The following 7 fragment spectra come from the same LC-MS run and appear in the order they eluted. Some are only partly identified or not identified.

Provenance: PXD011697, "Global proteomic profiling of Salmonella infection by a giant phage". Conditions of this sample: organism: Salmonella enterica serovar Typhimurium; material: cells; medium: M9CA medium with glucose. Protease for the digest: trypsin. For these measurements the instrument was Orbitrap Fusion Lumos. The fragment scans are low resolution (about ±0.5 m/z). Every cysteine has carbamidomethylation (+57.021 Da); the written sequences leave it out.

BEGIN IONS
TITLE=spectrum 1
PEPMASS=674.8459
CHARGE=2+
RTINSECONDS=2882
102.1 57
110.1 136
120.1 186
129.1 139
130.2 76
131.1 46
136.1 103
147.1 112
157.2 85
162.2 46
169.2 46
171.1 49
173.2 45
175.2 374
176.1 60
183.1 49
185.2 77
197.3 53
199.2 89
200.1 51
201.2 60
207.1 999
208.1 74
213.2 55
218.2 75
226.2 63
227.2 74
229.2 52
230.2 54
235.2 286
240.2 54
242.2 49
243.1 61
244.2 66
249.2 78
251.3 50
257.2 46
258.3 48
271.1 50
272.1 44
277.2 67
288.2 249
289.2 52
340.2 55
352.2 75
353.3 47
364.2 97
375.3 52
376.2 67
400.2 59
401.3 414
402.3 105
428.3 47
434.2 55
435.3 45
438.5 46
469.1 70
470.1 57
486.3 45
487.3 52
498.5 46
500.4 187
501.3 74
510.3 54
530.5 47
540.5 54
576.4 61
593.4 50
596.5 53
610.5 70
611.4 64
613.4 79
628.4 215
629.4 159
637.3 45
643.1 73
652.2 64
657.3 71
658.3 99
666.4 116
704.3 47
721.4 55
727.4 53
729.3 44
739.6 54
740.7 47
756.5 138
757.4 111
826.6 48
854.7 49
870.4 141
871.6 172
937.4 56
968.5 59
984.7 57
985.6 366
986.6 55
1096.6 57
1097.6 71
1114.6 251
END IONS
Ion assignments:
175.2 → y1 +R
288.2 → y2 +I
401.3 → y3 +I
500.4 → y4 +V
628.4 → y5 +Q
756.5 → y6 +Q
871.6 → y7 +N(+0.98)
985.6 → y8 +N
1114.6 → y9 +E
235.2 → b2 +SF
364.2 → b3 +E
593.4 → b5 +NN(+0.98)
721.4 → b6 +Q
157.2 → y1-H2O
968.5 → y8-NH3
1096.6 → y9-H2O
1097.6 → y9-NH3
704.3 → b6-NH3
207.1 → a2
120.1 → Imm-F
402.3 → y3+i
501.3 → y4+i
986.6 → y8+i
Assignment: SFENN(+0.98)QQVIIR
Estimated probability: 60%
Other candidates: SFEN(+0.98)NQQVIIR (prob. 35%)
The fragments leave the site open.

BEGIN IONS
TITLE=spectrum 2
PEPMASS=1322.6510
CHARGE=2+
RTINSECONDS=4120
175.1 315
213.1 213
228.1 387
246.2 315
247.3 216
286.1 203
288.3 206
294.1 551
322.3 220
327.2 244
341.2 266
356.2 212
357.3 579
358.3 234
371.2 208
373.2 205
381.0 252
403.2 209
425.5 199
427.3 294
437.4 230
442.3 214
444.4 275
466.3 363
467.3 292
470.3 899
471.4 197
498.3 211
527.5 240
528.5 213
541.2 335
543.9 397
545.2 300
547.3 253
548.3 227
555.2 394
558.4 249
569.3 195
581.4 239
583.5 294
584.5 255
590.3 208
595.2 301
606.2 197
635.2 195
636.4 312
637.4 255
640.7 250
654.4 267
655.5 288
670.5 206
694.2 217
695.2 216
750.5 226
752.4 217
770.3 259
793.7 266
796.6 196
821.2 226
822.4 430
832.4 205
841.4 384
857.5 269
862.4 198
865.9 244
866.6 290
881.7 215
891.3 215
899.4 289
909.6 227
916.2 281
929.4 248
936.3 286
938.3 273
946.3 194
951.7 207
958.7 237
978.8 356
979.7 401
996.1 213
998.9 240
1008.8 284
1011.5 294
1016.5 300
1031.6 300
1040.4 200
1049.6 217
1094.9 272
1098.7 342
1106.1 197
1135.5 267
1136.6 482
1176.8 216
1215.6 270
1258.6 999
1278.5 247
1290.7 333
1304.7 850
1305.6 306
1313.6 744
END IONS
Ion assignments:
294.1 → y2 +FK
466.3 → y4 +GD
595.2 → y5 +E
694.2 → y6 +V
822.4 → y7 +Q
228.1 → b2 +VQ
357.3 → b3 +E
470.3 → b4 +L
583.5 → b5 +I
654.4 → b6 +A
636.4 → b6-H2O
442.3 → a4
881.7 → b8 or y16²⁺
1049.6 → y10 or b10-H2O
471.4 → b4+i
Assignment: VQELIAVQDAQM(+15.99)HNAGVQVEGDFK selected as M+2
Estimated probability: 98%
Other candidates: none

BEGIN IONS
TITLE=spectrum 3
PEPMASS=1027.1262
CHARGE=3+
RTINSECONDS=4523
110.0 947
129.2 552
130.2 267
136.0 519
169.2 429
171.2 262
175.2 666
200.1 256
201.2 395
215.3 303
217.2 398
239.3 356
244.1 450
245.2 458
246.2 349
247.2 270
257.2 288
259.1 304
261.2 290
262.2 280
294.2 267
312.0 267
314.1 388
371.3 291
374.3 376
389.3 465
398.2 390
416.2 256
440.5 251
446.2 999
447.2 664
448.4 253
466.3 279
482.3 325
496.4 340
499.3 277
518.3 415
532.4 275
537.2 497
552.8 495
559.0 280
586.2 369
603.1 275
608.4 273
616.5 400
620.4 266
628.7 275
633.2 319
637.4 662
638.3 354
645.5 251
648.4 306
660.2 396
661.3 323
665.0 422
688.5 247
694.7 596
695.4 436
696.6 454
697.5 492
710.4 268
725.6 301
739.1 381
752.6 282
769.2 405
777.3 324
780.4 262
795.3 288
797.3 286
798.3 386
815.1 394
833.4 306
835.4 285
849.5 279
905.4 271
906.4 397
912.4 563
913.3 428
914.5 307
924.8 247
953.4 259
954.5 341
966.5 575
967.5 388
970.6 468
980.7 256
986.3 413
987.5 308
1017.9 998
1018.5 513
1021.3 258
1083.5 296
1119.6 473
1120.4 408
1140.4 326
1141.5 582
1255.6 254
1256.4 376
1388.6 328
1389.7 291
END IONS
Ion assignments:
175.2 → y1 +R
532.4 → y4 +HGY
633.2 → y5 +T
777.3 → b16²⁺
620.4 → b7 or y10²⁺
1021.3 → prec-H2O³⁺
110.0 → Imm-H
136.0 → Imm-Y
Assignment: ATGAM(+15.99)GDGTQ(+0.98)PGDVDYTVSTTRFTTHGYR
Estimated probability: 20%
Other candidates: FVIADSTLCIGCHTCEAACSETHRQR (prob. 15%)

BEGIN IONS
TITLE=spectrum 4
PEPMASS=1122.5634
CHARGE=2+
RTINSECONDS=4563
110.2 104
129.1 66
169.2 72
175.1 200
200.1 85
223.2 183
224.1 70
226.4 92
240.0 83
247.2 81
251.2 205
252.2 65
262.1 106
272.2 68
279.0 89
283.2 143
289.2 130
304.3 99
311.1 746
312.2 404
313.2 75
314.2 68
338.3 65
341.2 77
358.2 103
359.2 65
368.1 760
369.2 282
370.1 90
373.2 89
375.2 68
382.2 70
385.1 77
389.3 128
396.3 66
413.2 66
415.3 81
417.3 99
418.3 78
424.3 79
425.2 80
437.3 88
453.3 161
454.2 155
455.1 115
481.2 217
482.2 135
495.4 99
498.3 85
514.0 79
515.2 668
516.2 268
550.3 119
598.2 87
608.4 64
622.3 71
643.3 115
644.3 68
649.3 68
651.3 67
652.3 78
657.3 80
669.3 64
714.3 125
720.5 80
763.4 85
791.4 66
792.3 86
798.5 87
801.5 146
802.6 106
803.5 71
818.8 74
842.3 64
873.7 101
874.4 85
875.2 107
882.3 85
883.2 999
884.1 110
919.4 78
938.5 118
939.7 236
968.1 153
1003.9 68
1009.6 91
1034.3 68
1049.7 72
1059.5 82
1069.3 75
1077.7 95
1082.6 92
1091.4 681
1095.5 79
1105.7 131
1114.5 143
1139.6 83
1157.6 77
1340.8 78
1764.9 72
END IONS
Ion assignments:
175.1 → y1 +R
289.2 → y2 +N
515.2 → y4 +PE
643.3 → y5 +K
714.3 → y6 +A
801.5 → y7 +S
938.5 → y8 +H
798.5 → y14²⁺
311.1 → b2 +M(+15.99)Y
368.1 → b3 +G
481.2 → b4 +L
649.3 → b6 +PA
720.5 → b7 +A
791.4 → b8 +A
272.2 → y2-NH3
498.3 → y4-NH3
1139.6 → y9-NH3
283.2 → a2
453.3 → a4
550.3 → a5
110.2 → Imm-H
516.2 → y4+i
Assignment: M(+15.99)YGLPAAAIAIW(+31.99)HSAKPENR
Estimated probability: 90%
Other candidates: none

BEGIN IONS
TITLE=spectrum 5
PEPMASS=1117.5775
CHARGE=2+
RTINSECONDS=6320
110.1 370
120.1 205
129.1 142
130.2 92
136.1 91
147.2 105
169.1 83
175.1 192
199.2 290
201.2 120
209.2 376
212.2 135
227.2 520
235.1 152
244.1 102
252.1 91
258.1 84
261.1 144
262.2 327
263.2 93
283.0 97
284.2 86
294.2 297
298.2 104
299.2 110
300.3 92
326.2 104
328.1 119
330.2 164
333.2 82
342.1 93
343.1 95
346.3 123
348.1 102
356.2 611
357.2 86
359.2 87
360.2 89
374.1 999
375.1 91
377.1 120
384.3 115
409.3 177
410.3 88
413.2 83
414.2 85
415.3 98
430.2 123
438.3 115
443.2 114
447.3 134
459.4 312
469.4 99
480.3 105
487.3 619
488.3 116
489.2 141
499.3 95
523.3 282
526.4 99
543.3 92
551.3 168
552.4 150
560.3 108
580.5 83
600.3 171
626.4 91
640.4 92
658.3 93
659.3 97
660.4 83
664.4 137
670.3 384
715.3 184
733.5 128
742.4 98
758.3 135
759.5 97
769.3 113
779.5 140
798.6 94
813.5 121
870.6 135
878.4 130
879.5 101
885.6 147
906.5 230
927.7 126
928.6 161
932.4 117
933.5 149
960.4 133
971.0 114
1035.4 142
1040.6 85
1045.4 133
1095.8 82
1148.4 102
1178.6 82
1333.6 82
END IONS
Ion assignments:
147.2 → y1 +K
294.2 → y2 +F
409.3 → y3 +D
523.3 → y4 +N
670.3 → y5 +F
769.3 → y6 +V
906.5 → y7 +H
1333.6 → y11
227.2 → b2 +(+26.02)-IS
374.1 → b3 +F
487.3 → b4 +L
600.3 → b5 +I
715.3 → b6 +D
129.1 → y1-H2O
209.2 → b2-H2O
356.2 → b3-H2O
469.4 → b4-H2O
199.2 → a2
346.3 → a3
459.4 → a4
110.1 → Imm-H
120.1 → Imm-F
357.2 → b3-H2O+i
375.1 → b3+i
488.3 → b4+i
Assignment: (+26.02)-ISFLIDADGKIEHVFNDFK
Estimated probability: 90%
Other candidates: none

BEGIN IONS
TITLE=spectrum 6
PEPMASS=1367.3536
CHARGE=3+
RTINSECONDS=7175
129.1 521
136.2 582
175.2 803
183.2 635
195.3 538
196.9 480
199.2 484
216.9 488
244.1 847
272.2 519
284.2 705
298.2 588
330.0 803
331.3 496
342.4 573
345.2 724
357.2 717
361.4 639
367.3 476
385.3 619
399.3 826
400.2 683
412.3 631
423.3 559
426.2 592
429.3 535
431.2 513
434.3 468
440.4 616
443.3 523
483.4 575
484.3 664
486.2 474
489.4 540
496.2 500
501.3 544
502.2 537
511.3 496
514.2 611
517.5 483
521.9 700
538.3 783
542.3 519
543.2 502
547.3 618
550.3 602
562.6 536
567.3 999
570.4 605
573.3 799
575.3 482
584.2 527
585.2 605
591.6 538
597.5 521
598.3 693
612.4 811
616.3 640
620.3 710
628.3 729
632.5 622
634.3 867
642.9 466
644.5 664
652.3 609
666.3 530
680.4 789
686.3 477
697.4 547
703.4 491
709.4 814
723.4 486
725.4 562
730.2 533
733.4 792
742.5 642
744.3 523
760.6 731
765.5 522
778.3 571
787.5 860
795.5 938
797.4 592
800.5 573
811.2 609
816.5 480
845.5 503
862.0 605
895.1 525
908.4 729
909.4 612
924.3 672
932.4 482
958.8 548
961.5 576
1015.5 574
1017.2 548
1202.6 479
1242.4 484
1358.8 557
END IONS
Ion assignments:
175.2 → y1 +R
733.4 → y6
961.5 → y8 +DL
429.3 → b5
542.3 → b6 +L
760.6 → b8 +FA
1358.8 → b14
Assignment: ASAAKLFATAEALLGQGTQNLFGEWCIADTDLALM(+15.99)INR selected as M+3
Estimated probability: 30%
Other candidates: VGELWPGDEIVFVGVTSAHRSSAFDAGQFIMDYLKTR selected as M+1 (prob. 5%)
Different peptides fit this precursor.

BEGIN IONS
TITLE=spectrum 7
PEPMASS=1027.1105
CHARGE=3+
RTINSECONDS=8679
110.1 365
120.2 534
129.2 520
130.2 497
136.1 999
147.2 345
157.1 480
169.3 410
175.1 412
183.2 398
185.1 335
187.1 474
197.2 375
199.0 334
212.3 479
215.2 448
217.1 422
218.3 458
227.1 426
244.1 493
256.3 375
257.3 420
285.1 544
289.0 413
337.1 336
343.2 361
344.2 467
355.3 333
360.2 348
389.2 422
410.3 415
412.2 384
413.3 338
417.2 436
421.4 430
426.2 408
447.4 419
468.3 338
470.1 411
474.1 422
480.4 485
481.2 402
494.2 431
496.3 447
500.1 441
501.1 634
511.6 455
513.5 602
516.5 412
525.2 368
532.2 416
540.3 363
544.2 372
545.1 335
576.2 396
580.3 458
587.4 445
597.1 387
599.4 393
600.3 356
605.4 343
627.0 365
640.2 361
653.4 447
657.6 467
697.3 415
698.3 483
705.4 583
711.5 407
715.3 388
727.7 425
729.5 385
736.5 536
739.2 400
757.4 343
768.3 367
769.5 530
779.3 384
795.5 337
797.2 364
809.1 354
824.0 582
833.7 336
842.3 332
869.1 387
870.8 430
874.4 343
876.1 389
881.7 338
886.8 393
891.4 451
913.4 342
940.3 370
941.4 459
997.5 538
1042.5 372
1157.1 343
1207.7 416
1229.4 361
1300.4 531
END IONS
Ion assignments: nothing assigned
Assignment: unidentified